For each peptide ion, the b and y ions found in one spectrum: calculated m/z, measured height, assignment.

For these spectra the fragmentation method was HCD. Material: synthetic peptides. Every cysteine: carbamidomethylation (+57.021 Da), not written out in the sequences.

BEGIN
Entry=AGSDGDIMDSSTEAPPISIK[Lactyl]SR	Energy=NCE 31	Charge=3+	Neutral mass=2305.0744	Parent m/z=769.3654
peak_mz,Intensity,Annotation
485.290,100,y8++
969.573,56,y8
872.520,51,y7
175.119,19,y1
662.383,18,y5
436.764,14,y7++
988.486,13,y18++
616.257,9,b7
775.467,9,y6
575.351,7,y4
503.173,7,b6
722.886,6,y13++
747.298,6,b8
216.098,6,b3
388.146,5,b5
1036.389,4,b11
1266.479,4,b13
1169.652,4,y10
1040.610,4,y9
129.066,4,b2
862.325,3,b9
1337.516,3,b14
949.357,2,b10
462.267,2,y3
635.854,1,y11++
1444.764,1,y13
END

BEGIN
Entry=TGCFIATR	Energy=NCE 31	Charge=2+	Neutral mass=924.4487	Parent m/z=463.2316
peak_mz,Intensity,Annotation
607.356,100,y5
460.288,78,y4
347.204,58,y3
767.387,44,y6
159.076,37,b2
319.107,32,b3
824.408,29,y7
175.119,26,y1
276.167,13,y2
384.197,13,y6++
466.175,5,b4
579.260,2,b5
304.182,2,y5++
230.648,1,y4++
END

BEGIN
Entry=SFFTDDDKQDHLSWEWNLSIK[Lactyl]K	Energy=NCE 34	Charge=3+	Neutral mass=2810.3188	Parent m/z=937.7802
peak_mz,Intensity,Annotation
347.229,100,y2
235.108,73,b2
547.345,39,y4
1362.705,39,y10
960.551,30,y7
147.113,22,y1
1215.582,19,y19++
660.429,17,y5
1275.673,16,y9
1199.485,16,b10
774.472,15,y6
1089.594,15,y8
460.313,13,y3
1165.058,11,y18++
1289.116,10,y20++
382.176,10,b3
668.776,8,b11++
992.518,8,y15++
1612.848,8,y12
483.224,8,b4
864.441,6,y13++
768.834,5,b13++
END

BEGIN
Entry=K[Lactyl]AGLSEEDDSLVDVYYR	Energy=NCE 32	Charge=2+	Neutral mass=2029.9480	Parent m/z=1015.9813
peak_mz,Intensity,Annotation
329.182,100,b3
1589.697,68,y13
501.246,59,y3
272.160,57,b2
715.341,46,y5
600.314,45,y4
1502.665,36,y12
1373.622,35,y11
442.266,32,b4
814.409,29,y6
1759.802,29,y15
175.119,27,y1
1244.579,26,y10
338.182,25,y2
1129.552,24,y9
1014.525,18,y8
927.493,14,y7
529.298,10,b5
787.383,7,b7
902.410,5,b8
1017.437,4,b9
1702.781,4,y14
658.341,4,b6
880.405,3,y15++
1217.553,3,b11
1530.717,3,b14
687.315,3,y11++
1316.622,2,b12
1830.839,2,y16
1431.649,1,b13
END

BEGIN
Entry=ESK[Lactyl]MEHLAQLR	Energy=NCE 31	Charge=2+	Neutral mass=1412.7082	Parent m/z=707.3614
peak_mz,Intensity,Annotation
175.119,100,y1
737.442,88,y6
487.299,85,y4
866.484,84,y7
997.525,63,y8
600.383,54,y5
417.198,42,b3
642.840,35,y10++
416.262,31,y3
369.224,29,y6++
499.266,28,y8++
288.203,27,y2
599.324,26,y9++
814.340,11,b6
217.082,10,b2
927.424,9,b7
548.238,8,b4
1126.520,7,b9
1239.604,3,b10
1197.641,3,y9
433.746,2,y7++
677.281,1,b5
END

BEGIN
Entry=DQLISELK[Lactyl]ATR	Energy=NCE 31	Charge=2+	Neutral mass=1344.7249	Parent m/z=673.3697
peak_mz,Intensity,Annotation
244.093,100,b2
876.479,70,y7
357.177,46,b3
989.563,39,y8
175.119,19,y1
1102.647,18,y9
347.204,15,y3
660.404,14,y5
789.446,12,y6
547.320,10,y4
276.167,8,y2
470.261,2,b4
557.293,2,b5
586.314,1,b10++
686.336,1,b6
395.227,1,y6++
495.285,1,y8++
1070.573,1,b9
330.706,1,y5++
799.420,1,b7
END

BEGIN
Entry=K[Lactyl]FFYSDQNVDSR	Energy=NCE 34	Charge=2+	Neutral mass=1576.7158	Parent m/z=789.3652
peak_mz,Intensity,Annotation
1083.470,100,y9
175.119,78,y1
262.151,56,y2
920.407,51,y8
1230.539,42,y10
718.348,38,y6
495.260,35,b3
348.192,28,b2
377.178,14,y3
833.375,13,y7
1377.607,12,y11
END

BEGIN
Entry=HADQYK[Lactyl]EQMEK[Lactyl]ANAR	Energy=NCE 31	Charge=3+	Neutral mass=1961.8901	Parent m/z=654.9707
peak_mz,Intensity,Annotation
760.395,100,y6
631.352,86,y5
431.236,81,y4
891.435,76,y7
615.252,74,b5
815.368,55,b6
175.119,51,y1
452.189,40,b4
944.411,39,b7
408.188,32,b6++
360.199,31,y3
209.103,28,b2
1019.494,26,y8
1072.469,26,b8
1148.536,25,y9
246.156,19,y2
324.130,19,b3
472.709,17,b7++
602.259,14,b9++
1332.552,7,b10
536.738,6,b8++
380.701,5,y6++
1203.510,2,b9
1348.653,1,y10
674.830,1,y10++
894.896,1,b14++
END

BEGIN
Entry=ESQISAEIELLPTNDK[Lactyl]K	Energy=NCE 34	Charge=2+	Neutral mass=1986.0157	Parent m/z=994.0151
peak_mz,Intensity,Annotation
774.399,100,y6
887.483,21,y7
347.229,21,y2
345.140,17,b3
1129.610,13,y9
1529.806,10,y13
1242.694,9,y10
147.113,8,y1
458.225,7,b4
745.336,7,b7
616.294,6,b6
1371.737,6,y11
576.299,5,y4
1000.567,5,y8
677.346,4,y5
987.463,3,b9
217.082,3,b2
462.256,3,y3
END

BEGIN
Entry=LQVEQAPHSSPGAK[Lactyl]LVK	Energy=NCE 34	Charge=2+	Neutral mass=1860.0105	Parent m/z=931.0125
peak_mz,Intensity,Annotation
1192.668,100,y11
242.150,64,b2
784.493,47,y7
1263.706,23,y12
147.113,20,y1
871.525,20,y8
958.557,19,y9
596.838,15,y11++
559.381,14,y4
341.218,13,b3
669.357,13,b6
246.181,12,y2
1095.616,12,y10
359.265,11,y3
470.261,10,b4
1302.644,10,b13
1619.875,9,y15
1520.807,8,y14
903.468,8,b8
1077.532,7,b10
598.320,7,b5
1502.760,7,b14
END